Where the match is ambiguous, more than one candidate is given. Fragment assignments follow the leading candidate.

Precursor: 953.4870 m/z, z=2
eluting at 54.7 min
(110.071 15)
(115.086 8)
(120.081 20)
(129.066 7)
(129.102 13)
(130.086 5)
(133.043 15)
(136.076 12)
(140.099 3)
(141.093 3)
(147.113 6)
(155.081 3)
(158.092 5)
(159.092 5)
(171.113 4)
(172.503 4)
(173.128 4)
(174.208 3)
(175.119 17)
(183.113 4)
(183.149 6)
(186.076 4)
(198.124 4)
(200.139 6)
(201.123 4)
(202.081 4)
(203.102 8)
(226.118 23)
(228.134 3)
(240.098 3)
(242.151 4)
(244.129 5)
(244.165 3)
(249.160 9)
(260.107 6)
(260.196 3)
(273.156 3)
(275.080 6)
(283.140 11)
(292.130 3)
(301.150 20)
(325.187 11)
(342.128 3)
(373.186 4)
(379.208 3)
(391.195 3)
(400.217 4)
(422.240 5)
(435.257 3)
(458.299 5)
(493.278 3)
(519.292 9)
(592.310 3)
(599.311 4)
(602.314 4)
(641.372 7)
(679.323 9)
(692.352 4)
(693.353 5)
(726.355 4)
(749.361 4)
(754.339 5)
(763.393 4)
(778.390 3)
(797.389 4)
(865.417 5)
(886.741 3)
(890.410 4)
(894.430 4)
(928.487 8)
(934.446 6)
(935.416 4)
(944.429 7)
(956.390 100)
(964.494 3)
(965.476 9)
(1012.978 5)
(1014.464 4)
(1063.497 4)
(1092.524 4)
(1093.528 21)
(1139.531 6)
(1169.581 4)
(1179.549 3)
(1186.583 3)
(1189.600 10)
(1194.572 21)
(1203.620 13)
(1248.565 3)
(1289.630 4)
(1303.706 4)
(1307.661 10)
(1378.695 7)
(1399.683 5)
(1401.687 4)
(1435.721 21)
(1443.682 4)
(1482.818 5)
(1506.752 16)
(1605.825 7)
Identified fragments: y1 (175.119), y3 (391.195), y6 (692.352), y7 (763.393), y8 (894.430), y9 (965.476), y11 (1093.528), y12 (1194.572), y13 (1307.661), y14 (1378.695), y15 (1435.721), y16 (1506.752), y17 (1605.825), b2 (202.081), b3 (301.150), b4 (400.217), b7 (599.311), y1-NH3 (158.092), y3-H2O (373.186), y13-H2O (1289.630), b3-H2O (283.140), a3 (273.156), int(VAG) (228.134), int(GAL) (242.151)
Sequence: NSVVAGALTGAAMAVTTSER
Reliability: 99%
Other candidates: none
Error: -1.6 ppm; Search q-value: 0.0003; Observed mass: 1904.959 Da

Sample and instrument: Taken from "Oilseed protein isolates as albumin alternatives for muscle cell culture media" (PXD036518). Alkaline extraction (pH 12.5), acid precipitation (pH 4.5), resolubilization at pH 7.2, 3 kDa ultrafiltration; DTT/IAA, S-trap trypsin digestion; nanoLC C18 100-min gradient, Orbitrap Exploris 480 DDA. Sample details: organism: Brassica napus; material: rapeseed protein isolate; extract: alkaline extraction, acid precipitation, soluble at pH 7.2, ultrafiltration 3 kDa. The digest was prepared with trypsin. MS2 spectra: HCD, acquired on Orbitrap Exploris 480.